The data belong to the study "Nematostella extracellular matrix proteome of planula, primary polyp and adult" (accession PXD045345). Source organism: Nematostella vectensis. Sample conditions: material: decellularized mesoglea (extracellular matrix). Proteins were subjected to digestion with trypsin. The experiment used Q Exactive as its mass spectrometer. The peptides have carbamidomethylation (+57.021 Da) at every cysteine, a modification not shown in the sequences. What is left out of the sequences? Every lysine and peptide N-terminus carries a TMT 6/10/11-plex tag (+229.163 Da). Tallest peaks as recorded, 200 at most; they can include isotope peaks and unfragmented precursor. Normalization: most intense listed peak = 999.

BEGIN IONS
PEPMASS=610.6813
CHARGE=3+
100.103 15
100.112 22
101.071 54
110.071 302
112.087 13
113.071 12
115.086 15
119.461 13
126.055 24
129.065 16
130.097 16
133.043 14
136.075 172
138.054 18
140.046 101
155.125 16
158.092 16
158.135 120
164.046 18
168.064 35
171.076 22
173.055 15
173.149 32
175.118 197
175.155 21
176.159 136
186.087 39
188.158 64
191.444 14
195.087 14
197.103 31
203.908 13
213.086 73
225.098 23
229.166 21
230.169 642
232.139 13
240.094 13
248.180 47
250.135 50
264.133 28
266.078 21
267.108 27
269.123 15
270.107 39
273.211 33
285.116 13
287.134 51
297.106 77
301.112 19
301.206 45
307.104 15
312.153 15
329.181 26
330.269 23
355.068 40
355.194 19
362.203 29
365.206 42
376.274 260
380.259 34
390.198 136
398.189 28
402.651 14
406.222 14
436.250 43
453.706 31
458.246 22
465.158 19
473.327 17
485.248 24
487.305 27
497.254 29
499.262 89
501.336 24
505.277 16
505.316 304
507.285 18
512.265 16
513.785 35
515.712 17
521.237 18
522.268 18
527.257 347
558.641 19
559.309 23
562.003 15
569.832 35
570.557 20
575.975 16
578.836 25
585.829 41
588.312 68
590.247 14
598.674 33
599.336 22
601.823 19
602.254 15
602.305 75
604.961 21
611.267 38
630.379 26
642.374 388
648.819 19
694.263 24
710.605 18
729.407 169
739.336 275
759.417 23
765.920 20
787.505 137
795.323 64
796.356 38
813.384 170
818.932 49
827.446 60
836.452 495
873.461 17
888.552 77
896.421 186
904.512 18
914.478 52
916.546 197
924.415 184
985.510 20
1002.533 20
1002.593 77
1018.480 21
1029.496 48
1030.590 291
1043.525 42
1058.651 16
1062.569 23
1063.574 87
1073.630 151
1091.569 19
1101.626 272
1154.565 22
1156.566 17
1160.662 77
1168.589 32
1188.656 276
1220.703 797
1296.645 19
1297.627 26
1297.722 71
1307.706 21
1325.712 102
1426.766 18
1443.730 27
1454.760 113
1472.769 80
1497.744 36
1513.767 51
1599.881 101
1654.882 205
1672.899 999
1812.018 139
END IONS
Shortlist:
#1 AKEENASHEK (confidence 0.99)
Mods: only the fixed ones; Formula: C70[13C]12H135N18[15N]3O25; Calculated mass: 1829.0252 Da; Share of listed intensity explained: 35%; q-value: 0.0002; Protein match: Uncharacterized protein (NEMVEDRAFT_v1g245153, A7SGM0); Observed mass: 1829.022 Da; Residues whose order the peaks leave open: K2-E3
Labelled peaks:
- H immonium, 110.071
- cleaved tag, 230.169
- a1, 273.211
- b1, 301.206
- y4++, 365.206
- y1, 376.274
- y2-H2O, 487.305
- y2, 505.316
- b5-NH3++, 507.285
- y7++, 522.268
- b7-H2O++, 585.829
- y3, 642.374
- y4, 729.407
- b3, 787.505
- a4, 888.552
- y6, 914.478
- b4, 916.546
- a5, 1002.593
- b5, 1030.590
- y7, 1043.525
- a6, 1073.630
- b6, 1101.626
- y8-H2O, 1154.565
- a7, 1160.662
- b7, 1188.656
- a8, 1297.722
- b8-H2O, 1307.706
- b8, 1325.712
- a9, 1426.766
- b9, 1454.760